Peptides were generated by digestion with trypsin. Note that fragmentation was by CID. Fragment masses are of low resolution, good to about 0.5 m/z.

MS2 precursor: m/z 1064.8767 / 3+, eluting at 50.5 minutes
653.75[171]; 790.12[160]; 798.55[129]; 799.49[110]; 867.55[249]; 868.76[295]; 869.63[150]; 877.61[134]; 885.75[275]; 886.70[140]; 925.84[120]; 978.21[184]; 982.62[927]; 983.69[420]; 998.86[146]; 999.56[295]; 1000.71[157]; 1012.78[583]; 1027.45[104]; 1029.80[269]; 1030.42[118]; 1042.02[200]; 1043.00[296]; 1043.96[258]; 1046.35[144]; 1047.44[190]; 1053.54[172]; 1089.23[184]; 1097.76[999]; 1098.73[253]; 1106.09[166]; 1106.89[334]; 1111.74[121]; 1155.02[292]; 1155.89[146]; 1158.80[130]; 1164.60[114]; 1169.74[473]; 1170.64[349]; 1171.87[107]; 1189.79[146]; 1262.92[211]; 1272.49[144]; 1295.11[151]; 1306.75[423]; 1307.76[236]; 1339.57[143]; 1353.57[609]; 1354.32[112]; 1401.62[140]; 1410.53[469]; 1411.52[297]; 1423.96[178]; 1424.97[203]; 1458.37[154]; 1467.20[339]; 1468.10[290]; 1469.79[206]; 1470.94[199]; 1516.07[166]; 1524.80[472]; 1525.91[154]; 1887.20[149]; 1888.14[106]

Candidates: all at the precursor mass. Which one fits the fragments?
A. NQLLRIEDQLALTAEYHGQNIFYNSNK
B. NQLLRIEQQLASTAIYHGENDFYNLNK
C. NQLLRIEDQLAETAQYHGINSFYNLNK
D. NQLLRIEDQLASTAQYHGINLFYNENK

Option C, NQLLRIEDQLAETAQYHGINSFYNLNK.

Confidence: high
Ions assigned: 999.56: y8, 1169.74: y10 +GI, 1306.75: y11 +H, 1469.79: y12 +Y, 885.75: y15^2 +TAQ, 1042.02: y18^2 +LAE, 1106.09: y19^2 +Q, 867.55: b7, 982.62: b8 +D, 1423.96: b12, 1524.80: b13 +T, 1012.78: b17^2, 1097.76: b19^2 +GI, 1353.57: b23^2, 1410.53: b24^2 +N, 1467.20: b25^2 +L, 1262.92: b22-H2O^2, 798.55: y6 or b14^2, 983.69: b8 isotope, 1000.71: y8 isotope, 1170.64: y10 isotope, 1307.76: y11 isotope, 1470.94: y12 isotope, 1525.91: b13 isotope